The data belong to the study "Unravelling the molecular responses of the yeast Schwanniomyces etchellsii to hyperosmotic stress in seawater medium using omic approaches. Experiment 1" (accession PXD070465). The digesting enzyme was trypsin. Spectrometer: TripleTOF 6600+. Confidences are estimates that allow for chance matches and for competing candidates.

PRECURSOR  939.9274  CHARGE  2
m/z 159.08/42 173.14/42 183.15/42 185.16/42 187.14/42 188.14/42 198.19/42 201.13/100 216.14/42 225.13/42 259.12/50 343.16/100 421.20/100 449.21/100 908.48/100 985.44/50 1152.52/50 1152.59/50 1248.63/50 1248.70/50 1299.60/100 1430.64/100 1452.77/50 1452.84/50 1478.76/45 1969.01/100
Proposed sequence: ADVYMFDEPSSYLDVK
Probability correct: 90%
Modifications: none
Molecular formula: C85H123N17O29S
Error: +0.5 ppm
Bond coverage: 4 of 15
Precursor neutral mass: 1877.840 Da
Order not fixed by the main ion series: A1-Y4, D7-E8, P9-K16
Peak annotations: 908.48 = y8, 1152.52 = y10 +DE, 1299.60 = y11 +F, 1430.64 = y12 +M, 449.21 = b4, 159.08 = a2, 421.20 = a4